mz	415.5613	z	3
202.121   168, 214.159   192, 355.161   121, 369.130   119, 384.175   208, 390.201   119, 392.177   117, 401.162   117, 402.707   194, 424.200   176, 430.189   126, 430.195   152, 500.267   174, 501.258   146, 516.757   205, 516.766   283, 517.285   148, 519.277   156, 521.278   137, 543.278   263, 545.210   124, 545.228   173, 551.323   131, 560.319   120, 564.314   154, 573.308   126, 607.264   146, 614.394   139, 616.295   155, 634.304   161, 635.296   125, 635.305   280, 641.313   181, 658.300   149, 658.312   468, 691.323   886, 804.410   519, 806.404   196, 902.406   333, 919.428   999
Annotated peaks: 519.277: y4, 634.304: y5 +D, 691.323: y6 +G, 804.410: y7 +L, 402.707: y7^2, 919.428: y8 +D, 516.766: y9^2 +L, 573.308: y10^2 +I, 501.258: y4-H2O, 616.295: y5-H2O, 902.406: y8-NH3, 430.195: internal-GDKE
Peptide: VILDLGDKEDK, probability 0.99
Mods: none; Matched intensity: 46%; Bonds covered: 7 of 10; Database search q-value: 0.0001; Protein: Ribonuclease PH (NEF87_002550, A0ABY6HS78); Position in protein: 176-186; Protein's organism: Candidatus Lokiarchaeum; Stretches of unproven order: K8-K11

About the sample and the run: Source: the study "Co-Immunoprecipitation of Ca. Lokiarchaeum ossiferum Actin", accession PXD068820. The biological material was derived from Candidatus Lokiarchaeum ossiferum. The sample: material: formaldehyde-crosslinked cell lysate; treatment: anti-Lokiactin antibody pull-down; extract: immunoprecipitation, on-bead digest. The protein sample was treated with trypsin for digestion. For these measurements the instrument was timsTOF HT.